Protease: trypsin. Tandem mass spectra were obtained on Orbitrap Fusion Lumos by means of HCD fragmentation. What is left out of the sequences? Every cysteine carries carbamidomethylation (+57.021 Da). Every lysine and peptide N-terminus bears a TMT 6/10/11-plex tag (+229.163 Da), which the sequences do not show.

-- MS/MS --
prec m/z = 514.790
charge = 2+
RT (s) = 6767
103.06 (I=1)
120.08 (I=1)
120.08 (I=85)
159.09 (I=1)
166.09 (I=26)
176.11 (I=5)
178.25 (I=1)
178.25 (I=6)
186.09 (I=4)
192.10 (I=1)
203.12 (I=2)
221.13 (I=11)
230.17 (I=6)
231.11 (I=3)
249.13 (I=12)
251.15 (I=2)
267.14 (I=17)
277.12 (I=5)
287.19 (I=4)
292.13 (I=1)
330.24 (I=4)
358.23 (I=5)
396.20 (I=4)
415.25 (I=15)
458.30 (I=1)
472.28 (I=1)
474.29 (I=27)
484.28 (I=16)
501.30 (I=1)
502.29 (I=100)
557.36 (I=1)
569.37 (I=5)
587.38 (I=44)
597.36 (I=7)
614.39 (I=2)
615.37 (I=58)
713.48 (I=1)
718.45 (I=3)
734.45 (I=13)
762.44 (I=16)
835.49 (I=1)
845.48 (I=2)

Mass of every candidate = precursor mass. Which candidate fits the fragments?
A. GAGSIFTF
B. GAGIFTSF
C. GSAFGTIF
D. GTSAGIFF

Option A.

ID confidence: 99%
Fragment annotation: 502.29 (b4) | 120.08 (immonium F) | 615.37 (b5) | 587.38 (a5) | 474.29 (a4) | 166.09 (y1) | 267.14 (y2) | 762.44 (b6) | 484.28 (b4-H2O) | 415.25 (b3) | 734.45 (a6) | 249.13 (y2-H2O) | 597.36 (b5-H2O) | 230.17 (tag ion) | 358.23 (b2) | 396.20 (y3-H2O) | 330.24 (a2) | 287.19 (b1) | 845.48 (b7-H2O)